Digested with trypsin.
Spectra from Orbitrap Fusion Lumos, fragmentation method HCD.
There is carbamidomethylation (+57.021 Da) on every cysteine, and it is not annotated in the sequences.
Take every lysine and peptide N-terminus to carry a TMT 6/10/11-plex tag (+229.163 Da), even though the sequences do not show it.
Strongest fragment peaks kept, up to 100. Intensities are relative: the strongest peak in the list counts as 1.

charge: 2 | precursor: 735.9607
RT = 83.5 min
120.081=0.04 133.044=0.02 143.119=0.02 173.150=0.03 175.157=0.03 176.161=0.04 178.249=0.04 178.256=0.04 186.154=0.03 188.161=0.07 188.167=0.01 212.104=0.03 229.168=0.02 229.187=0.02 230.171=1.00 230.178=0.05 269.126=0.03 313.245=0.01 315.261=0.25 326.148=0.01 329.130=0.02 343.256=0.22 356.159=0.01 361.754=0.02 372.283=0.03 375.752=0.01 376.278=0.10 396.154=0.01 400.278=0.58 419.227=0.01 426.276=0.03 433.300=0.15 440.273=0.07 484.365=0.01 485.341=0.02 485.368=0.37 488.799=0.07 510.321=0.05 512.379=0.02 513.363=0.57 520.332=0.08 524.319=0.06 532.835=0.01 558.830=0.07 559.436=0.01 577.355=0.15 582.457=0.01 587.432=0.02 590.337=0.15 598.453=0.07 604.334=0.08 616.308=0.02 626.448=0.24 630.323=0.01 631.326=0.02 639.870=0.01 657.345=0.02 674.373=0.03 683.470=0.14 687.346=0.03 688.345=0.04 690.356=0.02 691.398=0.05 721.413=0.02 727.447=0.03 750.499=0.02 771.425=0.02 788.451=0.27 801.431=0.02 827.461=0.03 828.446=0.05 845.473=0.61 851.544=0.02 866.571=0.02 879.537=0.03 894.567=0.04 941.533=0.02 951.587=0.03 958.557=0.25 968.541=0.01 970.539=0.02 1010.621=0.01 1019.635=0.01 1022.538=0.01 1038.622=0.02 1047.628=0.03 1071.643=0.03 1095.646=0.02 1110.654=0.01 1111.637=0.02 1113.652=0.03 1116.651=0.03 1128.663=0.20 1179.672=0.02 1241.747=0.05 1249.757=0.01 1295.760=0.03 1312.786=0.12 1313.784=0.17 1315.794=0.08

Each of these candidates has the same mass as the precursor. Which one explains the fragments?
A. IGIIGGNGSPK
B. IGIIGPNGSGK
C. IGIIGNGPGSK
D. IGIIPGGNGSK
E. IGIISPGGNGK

It is B, IGIIGPNGSGK. b and y ions matched to peaks: 12 for A, 19 for B, 14 for C, 13 for D and 12 for E.

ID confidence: 0.99
Interpreted peaks: 212.104 = internal-PN, 230.171 = whole tag, 269.126 = internal-GPN, 315.261 = a1+, 326.148 = internal-GPNG, 343.256 = b1+, 356.159 = internal-PNGS, 372.283 = a2+, 376.278 = y1+, 400.278 = b2+, 433.300 = y2+, 485.368 = a3+, 513.363 = b3+, 520.332 = y3+, 577.355 = y4+, 598.453 = a4+, 626.448 = b4+, 674.373 = y5-NH3+, 683.470 = b5+, 691.398 = y5+, 727.447 = precursor-NH3++, 771.425 = y6-NH3+, 788.451 = y6+, 827.461 = y7-H2O+, 828.446 = y7-NH3+, 845.473 = y7+, 866.571 = a7+, 894.567 = b7+, 941.533 = y8-NH3+, 951.587 = b8+, 958.557 = y8+, 1010.621 = a9+, 1038.622 = b9+, 1071.643 = y9+, 1095.646 = b10+, 1110.654 = y10-H2O+, 1111.637 = y10-NH3+, 1128.663 = y10+